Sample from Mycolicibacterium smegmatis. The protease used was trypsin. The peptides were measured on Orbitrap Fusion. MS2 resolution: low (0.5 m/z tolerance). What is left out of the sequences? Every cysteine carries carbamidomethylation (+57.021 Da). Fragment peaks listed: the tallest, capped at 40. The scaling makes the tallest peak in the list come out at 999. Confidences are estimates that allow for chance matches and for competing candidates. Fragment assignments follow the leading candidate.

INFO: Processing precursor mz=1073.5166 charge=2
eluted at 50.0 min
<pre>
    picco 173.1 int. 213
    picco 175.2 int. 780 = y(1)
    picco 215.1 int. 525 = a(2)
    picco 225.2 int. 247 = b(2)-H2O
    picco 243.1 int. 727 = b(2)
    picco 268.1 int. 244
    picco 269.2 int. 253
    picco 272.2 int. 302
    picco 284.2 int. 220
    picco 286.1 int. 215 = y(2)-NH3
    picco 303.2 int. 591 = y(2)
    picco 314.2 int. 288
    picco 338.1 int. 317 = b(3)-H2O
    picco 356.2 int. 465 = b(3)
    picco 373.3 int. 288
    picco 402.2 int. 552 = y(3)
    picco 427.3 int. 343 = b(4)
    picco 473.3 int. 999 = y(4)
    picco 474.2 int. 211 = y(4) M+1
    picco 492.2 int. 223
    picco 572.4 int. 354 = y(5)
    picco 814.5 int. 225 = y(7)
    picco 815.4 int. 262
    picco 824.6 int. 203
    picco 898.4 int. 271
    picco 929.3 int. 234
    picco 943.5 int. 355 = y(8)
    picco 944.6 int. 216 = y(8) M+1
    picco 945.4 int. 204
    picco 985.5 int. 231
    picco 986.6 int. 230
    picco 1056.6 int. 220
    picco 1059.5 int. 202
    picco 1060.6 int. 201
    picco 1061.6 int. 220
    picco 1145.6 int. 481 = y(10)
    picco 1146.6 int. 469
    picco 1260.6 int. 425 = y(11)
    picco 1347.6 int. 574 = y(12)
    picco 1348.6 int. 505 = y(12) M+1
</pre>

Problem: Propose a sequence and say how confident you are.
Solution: ELIATEAASDSDENQVAVQR - 0.99

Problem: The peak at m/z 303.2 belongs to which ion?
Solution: The identity of the m/z 303.2 peak is y(2): the last 2 residues (QR), charge 1+.

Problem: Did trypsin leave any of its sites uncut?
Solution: No, none.

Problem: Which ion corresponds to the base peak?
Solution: You are looking at y(4) at m/z 473.3, which corresponds to the last 4 residues (AVQR), charge 1+.